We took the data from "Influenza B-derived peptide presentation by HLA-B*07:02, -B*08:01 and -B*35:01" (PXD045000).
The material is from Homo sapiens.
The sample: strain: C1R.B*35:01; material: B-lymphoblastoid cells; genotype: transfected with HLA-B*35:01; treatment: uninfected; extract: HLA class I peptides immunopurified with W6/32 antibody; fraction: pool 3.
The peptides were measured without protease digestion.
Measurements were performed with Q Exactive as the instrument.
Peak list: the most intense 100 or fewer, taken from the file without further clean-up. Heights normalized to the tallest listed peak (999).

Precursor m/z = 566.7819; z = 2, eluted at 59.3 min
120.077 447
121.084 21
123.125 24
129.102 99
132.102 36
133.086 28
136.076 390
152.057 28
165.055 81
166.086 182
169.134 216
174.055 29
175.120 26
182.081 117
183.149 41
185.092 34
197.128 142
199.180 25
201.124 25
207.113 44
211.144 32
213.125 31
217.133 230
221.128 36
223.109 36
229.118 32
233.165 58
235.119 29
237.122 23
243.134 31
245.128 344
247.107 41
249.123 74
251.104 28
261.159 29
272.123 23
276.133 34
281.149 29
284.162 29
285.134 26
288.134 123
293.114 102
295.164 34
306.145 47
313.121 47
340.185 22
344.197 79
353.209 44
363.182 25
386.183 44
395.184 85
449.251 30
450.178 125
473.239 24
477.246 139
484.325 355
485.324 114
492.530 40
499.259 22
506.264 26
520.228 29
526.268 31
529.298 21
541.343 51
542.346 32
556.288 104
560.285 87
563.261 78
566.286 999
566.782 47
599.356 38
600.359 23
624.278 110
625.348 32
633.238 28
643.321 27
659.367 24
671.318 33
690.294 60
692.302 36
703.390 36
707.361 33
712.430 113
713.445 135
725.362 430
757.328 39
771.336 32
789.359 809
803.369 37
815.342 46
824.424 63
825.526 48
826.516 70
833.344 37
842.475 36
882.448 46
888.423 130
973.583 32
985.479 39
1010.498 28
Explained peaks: y1 +F (166.086) | y2 +M[+15.9949] (313.121) | y3 +H (450.178) | y4 +L (563.261) | y5 +E (692.302) | y6 +P (789.359) | y6^2 (395.184) | y7 +V (888.423) | y8 +P (985.479) | b2 +FP (245.128) | b3 +V (344.197) | y2-CH4SO (249.123) | y6-CH4SO (725.362) | y6-H2O (771.336) | y6-CH4SO^2 (363.182) | y6-H2O^2 (386.183) | y7-CH4SO (824.424) | a2 (217.133) | int PEL (340.185) | int PELH (477.246) | int PELHM[+15.9949] (624.278)
Best match: FPVPELHM[+15.9949]F
Match probability: 99%
Precursor mass error: +6.1 ppm
Share of listed intensity explained: 35%
Bonds covered: 8 of 8
From protein: Zinc finger protein 592 (ZNF592, Q92610)
Protein positions: 189-197
Organism: Homo sapiens
Order not fixed by the main ion series: none